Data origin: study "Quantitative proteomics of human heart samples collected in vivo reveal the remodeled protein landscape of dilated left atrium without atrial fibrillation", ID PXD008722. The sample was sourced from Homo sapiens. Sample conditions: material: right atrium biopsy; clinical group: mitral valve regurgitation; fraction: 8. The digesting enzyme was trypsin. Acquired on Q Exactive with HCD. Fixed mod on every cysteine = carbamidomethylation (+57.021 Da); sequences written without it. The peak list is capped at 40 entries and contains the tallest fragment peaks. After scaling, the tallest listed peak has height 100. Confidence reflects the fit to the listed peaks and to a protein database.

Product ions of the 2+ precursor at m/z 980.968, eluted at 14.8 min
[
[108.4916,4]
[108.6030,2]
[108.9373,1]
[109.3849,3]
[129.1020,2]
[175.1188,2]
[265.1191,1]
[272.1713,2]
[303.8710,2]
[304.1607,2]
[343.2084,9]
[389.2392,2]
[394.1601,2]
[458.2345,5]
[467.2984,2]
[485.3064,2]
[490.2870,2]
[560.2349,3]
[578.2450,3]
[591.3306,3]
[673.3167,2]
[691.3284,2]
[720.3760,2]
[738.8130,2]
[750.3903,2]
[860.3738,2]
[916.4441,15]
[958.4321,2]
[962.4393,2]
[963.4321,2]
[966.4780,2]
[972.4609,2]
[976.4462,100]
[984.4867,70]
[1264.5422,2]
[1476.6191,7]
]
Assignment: KIKDPDASKPEDW(+31.99)DER
How sure: 35%
Next best: something else, probability 65%
Ions assigned: [(175.1188, "y1"), (304.1607, "y2"), (1264.5422, "y10"), (1476.6191, "y12"), (738.8130, "y12²⁺"), (860.3738, "y14²⁺"), (485.3064, "b4"), (467.2984, "b4-H2O")]